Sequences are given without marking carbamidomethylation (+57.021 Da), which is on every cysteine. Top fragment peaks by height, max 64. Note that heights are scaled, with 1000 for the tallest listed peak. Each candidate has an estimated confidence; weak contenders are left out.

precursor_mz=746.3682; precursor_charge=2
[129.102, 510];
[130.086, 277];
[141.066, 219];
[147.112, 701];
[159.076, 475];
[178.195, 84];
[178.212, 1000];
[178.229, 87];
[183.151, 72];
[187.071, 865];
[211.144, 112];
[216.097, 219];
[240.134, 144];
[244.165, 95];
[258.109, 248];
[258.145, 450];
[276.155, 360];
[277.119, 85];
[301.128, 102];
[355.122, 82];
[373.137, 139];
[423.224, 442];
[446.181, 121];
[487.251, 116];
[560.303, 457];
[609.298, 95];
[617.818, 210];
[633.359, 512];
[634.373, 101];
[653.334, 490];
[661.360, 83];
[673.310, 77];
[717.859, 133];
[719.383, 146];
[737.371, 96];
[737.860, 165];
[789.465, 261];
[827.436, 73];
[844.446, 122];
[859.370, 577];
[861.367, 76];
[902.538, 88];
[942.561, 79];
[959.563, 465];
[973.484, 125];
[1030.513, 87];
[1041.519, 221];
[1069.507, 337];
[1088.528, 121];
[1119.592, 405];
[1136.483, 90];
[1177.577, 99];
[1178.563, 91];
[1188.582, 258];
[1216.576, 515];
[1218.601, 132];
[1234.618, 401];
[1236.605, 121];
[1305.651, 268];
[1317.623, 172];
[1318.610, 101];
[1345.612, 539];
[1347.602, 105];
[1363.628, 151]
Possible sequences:
#1 GEADCGLRPLFEK [99%]
Modifications: only the fixed ones
Formula: C64H102N18O21S
Calculated monoisotopic mass: 1490.7188 Da
Mass error: +2.1 ppm
Intensity explained: 75%
Backbone bonds with an ion: 11 of 12
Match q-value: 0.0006
Cleavage: one end was not made by the enzyme
Matched peaks: 187.071 (b2), 147.112 (y1), 859.370 (b8), 1345.612 (b12), 1216.576 (b11), 633.359 (y5), 129.102 (y1-H2O), 653.334 (y11++), 159.076 (a2), 959.563 (y8), 560.303 (y9++), 258.145 (y2-H2O), 423.224 (y3), 1119.592 (y9), 1234.618 (y10), 276.155 (y2), 1069.507 (b10), 130.086 (y1-NH3), 1305.651 (y11), 789.465 (y6), 1188.582 (a11), 258.109 (b3), 1041.519 (a10), 617.818 (y10++), 1317.623 (a12), 737.860 (p-NH3++), 373.137 (b4), 717.859 (y12++), 487.251 (int. PLFE), 211.144 (int. PL), 737.371 (p-H2O++), 609.298 (y10-NH3++), 902.538 (y7), 277.119 (int. FE), 355.122 (b4-H2O), 673.310 (b12++), 183.151 (int. PL-CO)

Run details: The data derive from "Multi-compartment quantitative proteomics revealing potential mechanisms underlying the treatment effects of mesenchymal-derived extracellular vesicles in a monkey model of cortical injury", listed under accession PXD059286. Sample species: Macaca mulatta. Experimental condition: material: depleted plasma; health: cortical injury of primary motor cortex; time: 14 days after injury (before second infusion). Protein digestion was performed with trypsin. Measured on Orbitrap Fusion Lumos (HCD).